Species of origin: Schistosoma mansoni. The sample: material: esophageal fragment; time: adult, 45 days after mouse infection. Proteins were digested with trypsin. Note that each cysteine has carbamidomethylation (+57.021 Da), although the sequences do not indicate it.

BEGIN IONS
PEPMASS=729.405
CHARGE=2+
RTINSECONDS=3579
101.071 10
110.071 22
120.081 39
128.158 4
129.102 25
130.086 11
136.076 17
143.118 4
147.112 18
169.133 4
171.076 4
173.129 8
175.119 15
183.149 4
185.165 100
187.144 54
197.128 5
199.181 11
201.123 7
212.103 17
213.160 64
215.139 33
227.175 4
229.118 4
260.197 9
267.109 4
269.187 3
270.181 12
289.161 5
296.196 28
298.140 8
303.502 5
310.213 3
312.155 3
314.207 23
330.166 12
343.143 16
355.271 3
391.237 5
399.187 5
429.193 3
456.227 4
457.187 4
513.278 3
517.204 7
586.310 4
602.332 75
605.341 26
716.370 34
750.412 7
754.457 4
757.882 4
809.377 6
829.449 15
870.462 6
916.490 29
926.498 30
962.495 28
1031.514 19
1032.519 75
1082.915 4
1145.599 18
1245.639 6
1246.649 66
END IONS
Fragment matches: 147.112 (y1) | 260.197 (y2) | 391.237 (y3) | 602.332 (y5) | 716.370 (y6) | 829.449 (y7) | 916.490 (y8) | 1031.514 (y9) | 1245.639 (y11) | 213.160 (b2) | 314.207 (b3) | 129.102 (y1-H2O) | 130.086 (y1-NH3) | 296.196 (b3-H2O) | 185.165 (a2) | 312.155 (internal TLD-H2O) | 330.166 (internal TLD) | 343.143 (internal PNM) | 456.227 (internal PNMI) | 457.187 (internal NPNM)
Likeliest peptide: VLTLDSINPNMIK
P(correct): 0.99
Chemical formula: C64H112N16O20S
Monoisotopic mass: 1456.7960 Da
Backbone bonds with an ion: 10 of 12
From protein: alanine transaminase (G4VPX8)
Protein positions: 4-16
Species: Schistosoma mansoni